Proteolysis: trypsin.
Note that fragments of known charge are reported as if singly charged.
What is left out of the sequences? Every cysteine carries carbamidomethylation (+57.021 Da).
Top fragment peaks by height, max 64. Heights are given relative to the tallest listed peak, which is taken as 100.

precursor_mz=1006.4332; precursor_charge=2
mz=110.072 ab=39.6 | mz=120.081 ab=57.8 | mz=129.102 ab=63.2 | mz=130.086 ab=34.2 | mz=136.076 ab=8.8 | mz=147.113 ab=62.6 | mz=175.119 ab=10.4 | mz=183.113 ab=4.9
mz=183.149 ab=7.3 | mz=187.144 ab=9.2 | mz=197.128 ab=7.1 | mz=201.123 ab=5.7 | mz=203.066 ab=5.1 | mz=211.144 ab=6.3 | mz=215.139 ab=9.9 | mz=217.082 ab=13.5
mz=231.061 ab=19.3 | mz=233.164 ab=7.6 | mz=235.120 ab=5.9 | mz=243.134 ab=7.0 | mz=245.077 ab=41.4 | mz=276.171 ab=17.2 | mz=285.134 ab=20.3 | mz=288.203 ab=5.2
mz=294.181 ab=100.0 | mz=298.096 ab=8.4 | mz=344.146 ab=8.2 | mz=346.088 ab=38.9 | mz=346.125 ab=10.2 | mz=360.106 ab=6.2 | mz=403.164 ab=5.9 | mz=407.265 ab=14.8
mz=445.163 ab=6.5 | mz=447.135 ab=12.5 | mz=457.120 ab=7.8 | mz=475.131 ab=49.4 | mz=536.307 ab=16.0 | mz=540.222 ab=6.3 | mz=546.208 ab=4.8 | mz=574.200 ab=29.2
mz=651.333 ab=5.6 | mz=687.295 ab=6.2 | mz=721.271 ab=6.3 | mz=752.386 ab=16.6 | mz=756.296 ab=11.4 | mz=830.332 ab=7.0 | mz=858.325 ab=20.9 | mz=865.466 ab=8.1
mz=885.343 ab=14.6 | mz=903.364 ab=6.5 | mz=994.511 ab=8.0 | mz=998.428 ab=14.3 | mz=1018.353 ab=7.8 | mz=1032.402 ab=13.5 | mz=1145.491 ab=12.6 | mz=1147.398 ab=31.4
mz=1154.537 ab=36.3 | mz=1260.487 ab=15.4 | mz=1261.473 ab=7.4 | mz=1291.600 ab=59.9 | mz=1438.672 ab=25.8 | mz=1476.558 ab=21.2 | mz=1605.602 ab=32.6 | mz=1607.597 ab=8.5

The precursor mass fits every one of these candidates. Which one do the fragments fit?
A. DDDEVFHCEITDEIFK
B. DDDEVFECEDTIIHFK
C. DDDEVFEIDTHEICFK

Answer: A, DDDEVFHCEITDEIFK. In terms of matched b and y ions, the counts are 22 for A, 9 for B and 9 for C.

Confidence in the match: high, 99%
Ions assigned: 147.11: y1 | 294.18: y2 | 407.27: y3 | 536.31: y4 | 651.33: y5 | 752.39: y6 | 865.47: y7 | 994.51: y8 | 1154.54: y9 | 1291.60: y10 | 1438.67: y11 | 231.06: b2 | 346.09: b3 | 475.13: b4 | 574.20: b5 | 721.27: b6 | 858.33: b7 | 1018.35: b8 | 1147.40: b9 | 1260.49: b10 | 1476.56: b12 | 1605.60: b13 | 129.10: y1-18 | 130.09: y1-17 | 276.17: y2-18 | 457.12: b4-18 | 203.07: a2 | 447.14: a4 | 546.21: a5 | 830.33: a7 | 187.14: internal IT-28 | 197.13: internal IT-18 | 215.14: internal IT | 217.08: internal TD | 243.13: internal EI | 245.08: internal DE | 285.13: internal FH | 298.10: internal HC | 344.15: internal DEV | 346.13: internal TDE | 360.11: internal DDE | 403.16: internal CEI | 445.16: internal FHC | 540.22: internal HCEI | 110.07: H immonium | 120.08: F immonium